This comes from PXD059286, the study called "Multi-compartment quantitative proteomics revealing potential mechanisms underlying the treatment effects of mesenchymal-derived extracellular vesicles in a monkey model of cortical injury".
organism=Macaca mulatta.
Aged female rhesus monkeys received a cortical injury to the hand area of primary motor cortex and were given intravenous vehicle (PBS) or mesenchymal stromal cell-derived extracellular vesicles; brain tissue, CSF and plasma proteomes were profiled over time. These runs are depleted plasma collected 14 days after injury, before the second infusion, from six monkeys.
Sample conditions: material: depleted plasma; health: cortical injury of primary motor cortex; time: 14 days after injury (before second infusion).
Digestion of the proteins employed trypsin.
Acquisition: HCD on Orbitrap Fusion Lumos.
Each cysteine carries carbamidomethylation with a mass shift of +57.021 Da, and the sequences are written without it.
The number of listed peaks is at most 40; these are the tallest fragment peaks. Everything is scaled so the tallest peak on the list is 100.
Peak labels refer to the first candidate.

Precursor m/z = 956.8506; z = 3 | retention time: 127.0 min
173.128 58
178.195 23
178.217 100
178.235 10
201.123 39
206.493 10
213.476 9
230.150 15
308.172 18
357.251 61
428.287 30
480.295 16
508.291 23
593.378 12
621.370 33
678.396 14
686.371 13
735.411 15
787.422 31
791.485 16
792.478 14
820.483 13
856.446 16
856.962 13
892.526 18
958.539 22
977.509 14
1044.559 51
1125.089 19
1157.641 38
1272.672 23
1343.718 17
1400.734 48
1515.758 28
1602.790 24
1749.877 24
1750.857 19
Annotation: 357.25 = y(3) | 428.29 = y(4) | 686.37 = y(6) | 787.42 = y(7) | 1044.56 = y(10) | 1157.64 = y(11) | 1272.67 = y(12) | 1343.72 = y(13) | 1400.73 = y(14) | 1515.76 = y(15) | 1602.79 = y(16) | 1749.88 = y(17) | 201.12 = b(2) | 508.29 = b(5) | 621.37 = b(6) | 678.40 = b(7) | 791.49 = b(8) | 892.53 = b(9) | 856.45 = b(17)^2 | 173.13 = a(2) | 480.30 = a(5) | 593.38 = a(6) | 230.15 = TK internal | 308.17 = LGH internal
Best match: TVLGHLGITKVFSN(+0.98)GADLSGITEEAPLK (95%)
Chemical formula: C128H210N32O42; Monoisotopic mass: 2867.5280 Da; Precursor mass error: +0.7 ppm; Intensity explained: 70%; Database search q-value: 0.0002; Measured neutral mass: 2867.530 Da; Order not fixed by the main ion series: T1-V2, L3-H5, K10-V11, S19-I21, P26-K28